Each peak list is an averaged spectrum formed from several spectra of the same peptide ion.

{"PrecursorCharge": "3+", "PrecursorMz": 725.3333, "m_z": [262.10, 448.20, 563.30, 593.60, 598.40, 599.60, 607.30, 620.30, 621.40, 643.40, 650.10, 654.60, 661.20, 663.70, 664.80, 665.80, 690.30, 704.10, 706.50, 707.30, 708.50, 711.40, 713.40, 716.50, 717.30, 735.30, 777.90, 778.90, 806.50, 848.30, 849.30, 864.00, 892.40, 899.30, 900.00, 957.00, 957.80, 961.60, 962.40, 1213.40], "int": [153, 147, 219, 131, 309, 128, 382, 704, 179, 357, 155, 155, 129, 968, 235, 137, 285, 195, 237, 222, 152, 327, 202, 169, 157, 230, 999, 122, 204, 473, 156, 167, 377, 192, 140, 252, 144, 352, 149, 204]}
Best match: VLEHC[Carbamidomethyl]IDC[Carbamidomethyl]SVLLDGDADSR
Posterior probability: 99%
Calculated monoisotopic mass: 2172.9780 Da; Cleavages seen: 8 of 18; Protein match: DNA repair protein RadA (radA, P24554); Residues: 232-250; Protein's organism: Escherichia coli
Annotation:
y2: 262.10
y4: 448.20
y5: 563.30
y6: 620.30
y7: 735.30
y8: 848.30
y9: 961.60
b10: 1213.40
b10^2+: 607.30
b11^2+: 663.70
b13^2+: 777.90
b14^2+: 806.50
b15^2+: 864.00
b16^2+: 899.30
b17^2+: 957.00
b10-H2O^2+: 598.40
b12-H2O^2+ or y13^2+: 711.40
y6 isotope: 621.40
y8 isotope: 849.30
y9 isotope: 962.40

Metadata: organism=Escherichia coli. Fragmentation technique: CID. MS2 resolution: low (0.5 m/z tolerance).